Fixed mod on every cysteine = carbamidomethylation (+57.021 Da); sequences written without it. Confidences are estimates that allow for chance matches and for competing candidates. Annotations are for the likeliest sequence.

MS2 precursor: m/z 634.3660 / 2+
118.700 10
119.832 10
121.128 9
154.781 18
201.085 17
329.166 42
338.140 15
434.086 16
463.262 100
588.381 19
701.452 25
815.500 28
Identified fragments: y7 = 815.500, y6 = 701.452, y5 = 588.381
Call: [-17.0265]-QDILNLIQSLK
Match probability: 0.90
Chemical formula: C57H98N14O18 | Backbone bonds with an ion: 3 of 10 | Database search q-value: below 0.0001 | Protein match: Choline kinase (CKI1, P20485) | Taxon: Saccharomyces cerevisiae | Order not fixed by the main ion series: Q1-L4, I7-K11

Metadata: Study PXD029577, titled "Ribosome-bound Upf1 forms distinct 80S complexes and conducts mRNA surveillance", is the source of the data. The sample was obtained from Saccharomyces cerevisiae. Experimental condition: method: Orbitrap Fusion Lumos, C-terminal FLAG tag dataset. Proteolysis was carried out with trypsin.